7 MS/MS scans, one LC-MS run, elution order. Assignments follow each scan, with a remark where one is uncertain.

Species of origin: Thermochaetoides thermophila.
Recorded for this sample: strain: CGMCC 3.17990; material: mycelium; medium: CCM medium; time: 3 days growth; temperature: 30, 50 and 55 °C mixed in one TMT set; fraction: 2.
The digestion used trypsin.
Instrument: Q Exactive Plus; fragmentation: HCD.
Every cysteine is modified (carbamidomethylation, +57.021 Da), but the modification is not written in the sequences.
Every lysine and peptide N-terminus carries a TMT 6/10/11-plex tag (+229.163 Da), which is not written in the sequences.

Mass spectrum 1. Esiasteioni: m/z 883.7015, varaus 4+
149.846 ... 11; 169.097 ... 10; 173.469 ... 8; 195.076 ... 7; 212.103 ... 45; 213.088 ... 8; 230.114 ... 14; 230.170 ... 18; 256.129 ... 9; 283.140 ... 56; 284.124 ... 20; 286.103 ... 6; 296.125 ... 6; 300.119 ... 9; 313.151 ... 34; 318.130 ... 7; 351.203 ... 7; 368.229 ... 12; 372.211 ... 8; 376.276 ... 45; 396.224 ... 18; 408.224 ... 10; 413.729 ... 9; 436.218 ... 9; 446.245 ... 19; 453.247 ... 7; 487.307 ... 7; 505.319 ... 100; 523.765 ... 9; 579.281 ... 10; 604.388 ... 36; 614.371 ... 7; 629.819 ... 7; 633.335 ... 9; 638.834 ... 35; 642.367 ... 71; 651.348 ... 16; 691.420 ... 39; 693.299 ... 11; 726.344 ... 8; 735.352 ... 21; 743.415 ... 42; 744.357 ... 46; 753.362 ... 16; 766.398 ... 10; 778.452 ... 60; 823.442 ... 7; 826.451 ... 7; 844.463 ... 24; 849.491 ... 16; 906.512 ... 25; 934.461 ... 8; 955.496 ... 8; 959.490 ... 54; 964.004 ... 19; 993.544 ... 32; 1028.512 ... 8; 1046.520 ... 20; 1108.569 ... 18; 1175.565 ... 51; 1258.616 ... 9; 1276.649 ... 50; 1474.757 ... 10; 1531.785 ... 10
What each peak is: 376.276 y1 +K | 505.319 y2 +E | 604.388 y3 +V | 691.420 y4 +S | 778.452 y5 +S | 849.491 y6 +A | 906.512 y7 +G | 993.544 y8 +S | 1108.569 y9 +D | 1276.649 y11 +PA | 638.834 y11^2 | 1474.757 y13 +PT | 1531.785 y14 +G | 766.398 y14^2 | 964.004 y18^2 | 446.245 b2 +DT | 642.367 b4 +PV | 743.415 b5 +T | 844.463 b6 +T | 959.490 b7 +D | 1046.520 b8 +S | 1175.565 b9 +E | 487.307 y2-H2O | 955.496 y18-NH3^2 | 826.451 b6-H2O | 1028.512 b8-H2O | 614.371 a4 | 169.097 int. PA | 212.103 int. PN | 230.114 int. TQ | 256.129 int. GPT | 283.140 int. PNA | 284.124 int. PAD | 300.119 int. TTD-H2O | 318.130 int. TTD | 396.224 int. PNAL | 453.247 int. PNALG | 230.170 cleaved tag
Assignment: DTPVTTDSETQTVPNALGPTPADSGASSVEK as its M+1 isotope 0.98
Calculated mass: 3529.7677 Da
Precursor neutral mass: 3530.777 Da (M+1 peak)

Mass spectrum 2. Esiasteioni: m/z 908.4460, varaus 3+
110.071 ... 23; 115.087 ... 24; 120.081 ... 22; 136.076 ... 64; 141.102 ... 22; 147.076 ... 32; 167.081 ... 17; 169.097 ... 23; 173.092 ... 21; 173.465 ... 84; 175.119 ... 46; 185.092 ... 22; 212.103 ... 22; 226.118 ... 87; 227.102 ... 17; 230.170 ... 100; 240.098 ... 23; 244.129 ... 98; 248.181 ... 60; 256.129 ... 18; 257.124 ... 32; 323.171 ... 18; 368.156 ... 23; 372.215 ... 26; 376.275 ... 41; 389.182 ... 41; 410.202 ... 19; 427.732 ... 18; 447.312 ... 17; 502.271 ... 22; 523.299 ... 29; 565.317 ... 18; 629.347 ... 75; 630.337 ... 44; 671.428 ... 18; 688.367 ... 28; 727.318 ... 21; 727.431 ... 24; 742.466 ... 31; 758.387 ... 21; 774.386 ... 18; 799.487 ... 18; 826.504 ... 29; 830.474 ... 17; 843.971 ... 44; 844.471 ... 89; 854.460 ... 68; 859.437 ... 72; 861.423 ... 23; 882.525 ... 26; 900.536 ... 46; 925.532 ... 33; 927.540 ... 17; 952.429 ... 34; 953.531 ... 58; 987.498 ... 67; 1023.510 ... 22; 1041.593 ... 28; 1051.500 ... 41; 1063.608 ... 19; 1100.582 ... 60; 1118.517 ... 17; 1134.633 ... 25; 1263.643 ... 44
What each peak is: 175.119 y1 +R | 502.271 y4 +QQA | 630.337 y5 +Q | 758.387 y6 +Q | 859.437 y7 +T | 987.498 y8 +Q | 1100.582 y9 +L | 1263.643 y10 +Y | 727.318 b5 | 952.429 b7 +PQ | 1051.500 b8 +V | 629.347 b5-H3PO4 | 854.460 b7-H3PO4 | 953.531 b8-H3PO4 | 1023.510 a8 | 389.182 int. PQY | 410.202 int. PSPQ | 136.076 immonium Y | 230.170 cleaved tag
Assignment: SVSS(+79.97)GPQVPSPQYLQTQQQQAR 0.45 or SVS(+79.97)SGPQVPSPQYLQTQQQQAR 0.40 or S(+79.97)VSSGPQVPSPQYLQTQQQQAR 0.10
Same sequence; the site is what is uncertain.
Precursor neutral mass: 2722.316 Da

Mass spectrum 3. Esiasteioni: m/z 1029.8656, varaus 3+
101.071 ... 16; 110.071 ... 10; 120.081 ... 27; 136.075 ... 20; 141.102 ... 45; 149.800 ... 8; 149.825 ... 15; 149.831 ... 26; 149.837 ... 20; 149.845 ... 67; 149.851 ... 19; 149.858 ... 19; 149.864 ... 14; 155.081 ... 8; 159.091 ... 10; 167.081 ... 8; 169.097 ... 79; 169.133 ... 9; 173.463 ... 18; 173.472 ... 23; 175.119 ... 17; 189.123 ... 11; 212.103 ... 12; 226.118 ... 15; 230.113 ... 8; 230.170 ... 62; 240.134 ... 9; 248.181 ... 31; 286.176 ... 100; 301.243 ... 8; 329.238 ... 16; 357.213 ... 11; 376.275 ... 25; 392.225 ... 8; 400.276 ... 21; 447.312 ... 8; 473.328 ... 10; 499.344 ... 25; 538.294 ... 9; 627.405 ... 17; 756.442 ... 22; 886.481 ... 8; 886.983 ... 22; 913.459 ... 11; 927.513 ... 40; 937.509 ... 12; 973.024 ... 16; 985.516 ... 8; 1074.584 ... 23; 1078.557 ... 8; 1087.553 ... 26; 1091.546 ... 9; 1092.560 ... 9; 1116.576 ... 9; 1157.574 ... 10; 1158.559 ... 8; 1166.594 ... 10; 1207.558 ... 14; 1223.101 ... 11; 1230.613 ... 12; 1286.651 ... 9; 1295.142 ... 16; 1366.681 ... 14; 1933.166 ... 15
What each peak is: 189.123 y2 +AV | 286.176 y3 +P | 357.213 y4 +A | 329.238 b1 +V | 400.276 b2 +A | 499.344 b3 +V | 627.405 b4 +Q | 756.442 b5 +E | 927.513 b7 +GN | 1074.584 b8 +F | 886.983 b12^2 | 937.509 b13^2 +T | 973.024 b14^2 +A | 1087.553 b16^2 +NN(+0.98) | 1166.594 b18^2 +GT | 1230.613 b19^2 +Q | 1295.142 b20^2 +Q(+0.98) | 1078.557 b16-H2O^2 | 301.243 a1 | 240.134 int. AAP | 101.071 immonium Q | 120.081 immonium F | 230.170 cleaved tag
Assignment: VAVQEGNFPEKDTANN(+0.98)GTQQ(+0.98)AAAPAV 0.60 or VAVQEGNFPEKDTANN(+0.98)GTQ(+0.98)QAAAPAV 0.10 or VAVQEGNFPEKDTAN(+0.98)NGTQQAAAPAV as its M+1 isotope 0.10 or VAVQEGNFPEKDTAN(+0.98)NGTQQ(+0.98)AAAPAV 0.10
Precursor neutral mass: 3086.575 Da

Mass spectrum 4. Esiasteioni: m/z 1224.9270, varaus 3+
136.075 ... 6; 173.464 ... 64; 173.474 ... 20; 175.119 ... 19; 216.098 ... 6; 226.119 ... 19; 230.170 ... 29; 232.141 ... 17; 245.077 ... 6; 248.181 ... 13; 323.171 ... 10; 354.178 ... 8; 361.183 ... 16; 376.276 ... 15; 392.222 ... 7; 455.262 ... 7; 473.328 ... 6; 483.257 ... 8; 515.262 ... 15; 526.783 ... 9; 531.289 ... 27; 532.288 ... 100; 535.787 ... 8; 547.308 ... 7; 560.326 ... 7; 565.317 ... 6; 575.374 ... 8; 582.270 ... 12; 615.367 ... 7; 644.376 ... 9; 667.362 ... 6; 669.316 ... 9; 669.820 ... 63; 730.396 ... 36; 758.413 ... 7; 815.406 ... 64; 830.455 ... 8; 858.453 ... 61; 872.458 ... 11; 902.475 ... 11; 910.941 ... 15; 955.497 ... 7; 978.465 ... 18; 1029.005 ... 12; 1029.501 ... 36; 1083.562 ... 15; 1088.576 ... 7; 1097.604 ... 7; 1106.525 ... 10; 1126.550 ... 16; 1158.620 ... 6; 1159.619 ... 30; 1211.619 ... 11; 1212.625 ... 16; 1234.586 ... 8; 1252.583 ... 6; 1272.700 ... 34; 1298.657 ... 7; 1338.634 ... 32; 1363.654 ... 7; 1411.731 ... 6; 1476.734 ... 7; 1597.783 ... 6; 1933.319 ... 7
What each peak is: 175.119 y1 +R | 532.288 y4 +PPY | 815.406 y7 +PGE | 978.465 y8 +Y | 1106.525 y9 +Q | 1234.586 y10 +Q | 1029.501 y17^2 | 615.367 b4 | 730.396 b5 +D | 858.453 b6 +Q | 955.497 b7 +P | 1083.562 b8 +Q | 1211.619 b9 +Q | 1298.657 b10 +S | 515.262 y4-NH3 | 1597.783 b13-NH3 | 830.455 a6 | 216.098 int. QS | 226.119 int. QP | 323.171 int. PPQ | 354.178 int. QPQ | 582.270 int. PPQMQ | 136.075 immonium Y | 230.170 cleaved tag | 1212.625 b9 13C
Assignment: GQSLDQPQQSQTSPPQMQLQ(+0.98)QQYPGEPPYR as its M+1 isotope 0.50 or GQSLDQPQQSQTSPPQMQLQQQYPGEPPYR as its M+2 isotope 0.10 or GQSLDQPQQSQ(+0.98)TSPPQMQLQQQYPGEPPYR as its M+1 isotope 0.10 or GQSLDQPQQSQTSPPQMQ(+0.98)LQQQYPGEPPYR as its M+1 isotope 0.10
The 1 Da shift has two readings: isotope or deamidation.
Precursor neutral mass: 3671.759 Da (M+1 peak)

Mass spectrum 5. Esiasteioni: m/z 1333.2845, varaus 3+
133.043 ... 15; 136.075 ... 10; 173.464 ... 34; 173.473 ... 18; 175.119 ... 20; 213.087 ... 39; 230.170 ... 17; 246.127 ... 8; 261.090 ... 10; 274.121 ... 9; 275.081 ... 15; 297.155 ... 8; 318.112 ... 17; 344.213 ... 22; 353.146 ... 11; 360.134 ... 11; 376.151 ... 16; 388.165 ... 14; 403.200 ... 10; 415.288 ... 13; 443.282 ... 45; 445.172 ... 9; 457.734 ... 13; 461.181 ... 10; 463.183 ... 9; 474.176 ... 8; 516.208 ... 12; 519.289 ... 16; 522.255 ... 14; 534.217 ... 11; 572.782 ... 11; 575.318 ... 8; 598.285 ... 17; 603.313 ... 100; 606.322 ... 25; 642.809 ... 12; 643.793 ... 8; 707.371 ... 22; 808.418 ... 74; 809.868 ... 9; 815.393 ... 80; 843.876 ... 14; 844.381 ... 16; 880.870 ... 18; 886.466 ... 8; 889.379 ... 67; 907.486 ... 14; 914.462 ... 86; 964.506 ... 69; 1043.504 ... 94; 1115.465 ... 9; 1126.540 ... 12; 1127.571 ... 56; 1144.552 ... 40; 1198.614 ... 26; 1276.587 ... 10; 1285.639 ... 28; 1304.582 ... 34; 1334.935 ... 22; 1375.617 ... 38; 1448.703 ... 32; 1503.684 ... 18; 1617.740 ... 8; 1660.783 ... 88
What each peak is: 175.119 y1 +R | 519.289 y5 | 606.322 y6 +S | 707.371 y7 +T | 808.418 y8 +T | 907.486 y9 +V | 964.506 y10 +G | 1127.571 y11 +Y | 1198.614 y12 +A | 1285.639 y13 +S | 1448.703 y14 +Y | 1660.783 y16 +PD | 344.213 b1 +N | 443.282 b2 +V | 603.313 b3 +C | 815.393 b5 +PD | 914.462 b6 +V | 1043.504 b7 +E | 1144.552 b8 +T | 1304.582 b9 +C | 1375.617 b10 +A | 1503.684 b11 +Q | 1126.540 b8-H2O | 415.288 a2 | 575.318 a3 | 886.466 a6 | 1276.587 a9 | 213.087 int. PD | 246.127 int. CI-CO | 274.121 int. CI | 275.081 int. NC | 360.134 int. CAQ | 376.151 int. PDY | 388.165 int. NCI | 461.181 int. TCAQ | 463.183 int. PDYS | 474.176 int. CAQN | 534.217 int. PDYSA | 133.043 immonium C(cam) | 136.075 immonium Y | 230.170 cleaved tag
Assignment: NVCPDVETCAQNCIM(+15.99)EGIPDYSAYGVTTSGSSLR as its M+1 isotope 0.90
Calculated mass: 3995.7848 Da
Precursor neutral mass: 3996.832 Da (M+1 peak)

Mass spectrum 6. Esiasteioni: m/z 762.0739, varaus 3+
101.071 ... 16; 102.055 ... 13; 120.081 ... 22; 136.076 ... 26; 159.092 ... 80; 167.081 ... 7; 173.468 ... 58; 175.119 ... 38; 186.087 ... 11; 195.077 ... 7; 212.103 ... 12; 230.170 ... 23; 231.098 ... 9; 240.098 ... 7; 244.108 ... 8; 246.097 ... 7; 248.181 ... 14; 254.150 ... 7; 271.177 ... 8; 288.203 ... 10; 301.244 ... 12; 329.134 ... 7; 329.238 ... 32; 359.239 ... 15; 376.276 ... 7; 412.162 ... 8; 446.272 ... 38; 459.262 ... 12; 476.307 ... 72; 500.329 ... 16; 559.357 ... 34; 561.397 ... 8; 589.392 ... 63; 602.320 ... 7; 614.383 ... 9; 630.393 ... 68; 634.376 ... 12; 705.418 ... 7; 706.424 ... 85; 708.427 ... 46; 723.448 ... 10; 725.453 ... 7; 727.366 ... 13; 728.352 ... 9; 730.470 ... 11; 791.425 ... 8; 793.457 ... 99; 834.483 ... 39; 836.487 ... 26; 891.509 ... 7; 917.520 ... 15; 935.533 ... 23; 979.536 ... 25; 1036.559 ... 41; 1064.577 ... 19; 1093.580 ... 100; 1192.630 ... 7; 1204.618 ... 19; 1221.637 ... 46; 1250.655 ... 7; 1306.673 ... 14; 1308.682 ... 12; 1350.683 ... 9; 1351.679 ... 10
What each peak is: 175.119 y1 +R | 288.203 y2 +L | 359.239 y3 +A | 446.272 y4 +S | 559.357 y5 +L | 630.393 y6 +A | 793.457 y7 +Y | 979.536 y8 +W | 1036.559 y9 +G | 1093.580 y10 +G | 1221.637 y11 +Q | 1350.683 y12 +E | 329.238 b1 +V | 476.307 b2 +F | 589.392 b3 +I | 271.177 y2-NH3 | 1204.618 y11-NH3 | 602.320 y11-H2O^2 | 301.244 a1 | 561.397 a3 | 186.087 int. QG | 231.098 int. TE | 244.108 int. GW | 101.071 immonium Q | 102.055 immonium E | 120.081 immonium F | 136.076 immonium Y | 159.092 immonium W | 230.170 cleaved tag | 1351.679 y12 13C
Assignment: VFIN(+0.98)QTEQGGWYALSALR as its M+1 isotope 0.45 or VFINQTEQGGWYALSALR as its M+2 isotope 0.30 or VFINQ(+0.98)TEQGGWYALSALR as its M+1 isotope 0.10
The 1 Da shift has two readings: isotope or deamidation.
Precursor neutral mass: 2283.200 Da (M+1 peak)

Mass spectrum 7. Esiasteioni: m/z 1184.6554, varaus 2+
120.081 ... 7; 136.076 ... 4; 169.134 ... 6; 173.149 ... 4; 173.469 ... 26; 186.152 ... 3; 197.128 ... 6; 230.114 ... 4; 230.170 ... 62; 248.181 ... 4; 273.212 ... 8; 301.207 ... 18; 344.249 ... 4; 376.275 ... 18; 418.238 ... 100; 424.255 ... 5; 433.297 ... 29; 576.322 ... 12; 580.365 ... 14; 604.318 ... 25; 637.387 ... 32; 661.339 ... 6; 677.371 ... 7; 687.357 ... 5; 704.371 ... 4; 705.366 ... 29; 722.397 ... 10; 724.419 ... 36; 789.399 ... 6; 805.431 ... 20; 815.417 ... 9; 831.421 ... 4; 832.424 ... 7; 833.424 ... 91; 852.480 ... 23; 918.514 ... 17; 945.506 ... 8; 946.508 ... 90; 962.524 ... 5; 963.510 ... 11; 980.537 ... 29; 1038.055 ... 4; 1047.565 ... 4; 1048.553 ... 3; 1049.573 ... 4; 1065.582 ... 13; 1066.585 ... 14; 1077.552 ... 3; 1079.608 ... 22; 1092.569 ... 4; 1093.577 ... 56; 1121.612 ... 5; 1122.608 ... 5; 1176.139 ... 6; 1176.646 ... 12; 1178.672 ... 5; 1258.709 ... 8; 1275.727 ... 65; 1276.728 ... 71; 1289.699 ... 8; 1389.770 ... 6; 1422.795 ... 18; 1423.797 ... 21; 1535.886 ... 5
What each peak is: 376.275 y1 +K | 433.297 y2 +G | 580.365 y3 +F | 637.387 y4 +G | 724.419 y5 +S | 852.480 y6 +Q | 980.537 y7 +Q | 1079.608 y8 +V | 1178.672 y9 +V | 1275.727 y10 +P | 1422.795 y11 +F | 1535.886 y12 +L | 301.207 b1 +A | 831.421 b5 | 962.524 y7-H2O | 963.510 y7-NH3 | 1258.709 y10-NH3 | 273.212 a1 | 424.255 int. PVVQ | 120.081 immonium F | 230.170 cleaved tag | 832.424 b5 13C | 833.424 b5 13C2 | 1276.728 y10 13C | 1423.797 y11 13C
Assignment: AN(+0.98)WTQLFPVVQQSGFGK as its M+2 isotope 0.70 or ANWTQ(+0.98)LFPVVQQSGFGK as its M+2 isotope 0.15
Precursor neutral mass: 2367.296 Da (M+2 peak)